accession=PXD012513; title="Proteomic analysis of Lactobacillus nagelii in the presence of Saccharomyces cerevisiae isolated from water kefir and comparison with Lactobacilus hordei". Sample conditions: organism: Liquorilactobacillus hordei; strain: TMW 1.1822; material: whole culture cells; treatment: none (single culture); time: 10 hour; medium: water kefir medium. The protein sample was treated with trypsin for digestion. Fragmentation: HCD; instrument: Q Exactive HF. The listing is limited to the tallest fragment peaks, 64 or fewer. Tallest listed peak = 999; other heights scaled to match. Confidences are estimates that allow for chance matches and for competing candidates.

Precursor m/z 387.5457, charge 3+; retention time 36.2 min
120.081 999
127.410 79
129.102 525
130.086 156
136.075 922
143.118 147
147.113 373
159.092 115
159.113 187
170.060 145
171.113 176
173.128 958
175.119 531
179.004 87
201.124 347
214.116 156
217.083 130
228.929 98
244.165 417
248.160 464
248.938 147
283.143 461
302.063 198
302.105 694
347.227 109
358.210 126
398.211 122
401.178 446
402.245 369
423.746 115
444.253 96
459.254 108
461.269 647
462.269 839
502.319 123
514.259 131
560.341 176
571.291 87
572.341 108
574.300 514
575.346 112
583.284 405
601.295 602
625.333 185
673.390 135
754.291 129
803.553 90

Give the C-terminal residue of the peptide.
It is lysine (K).

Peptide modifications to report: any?
No reportable modification.

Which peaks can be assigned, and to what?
[(147.11, "y(1) +K"), (248.16, "y(2) +T"), (347.23, "y(3) +V"), (461.27, "y(4) +N"), (560.34, "y(5) +V"), (401.18, "b(3) +ERD"), (514.26, "b(4) +I"), (601.30, "b(5) +S"), (129.10, "y(1)-H2O"), (130.09, "y(1)-NH3"), (444.25, "y(4)-NH3"), (583.28, "b(5)-H2O")]

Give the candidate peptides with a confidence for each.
{"ERDISVNVTK": "99%"}

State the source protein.
Large ribosomal subunit assembly factor BipA (bipA, A0A3Q8D0L2, Liquorilactobacillus nagelii), residues 534 to 543 (not unique: other genes encoding it, 1).

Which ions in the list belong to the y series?
y1, y2, y3, y4 and y5.

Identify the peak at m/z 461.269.
The ion y(4) accounts for m/z 461.269: the last 4 residues (NVTK), charge 1+.

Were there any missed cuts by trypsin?
1 left uncut: after R2.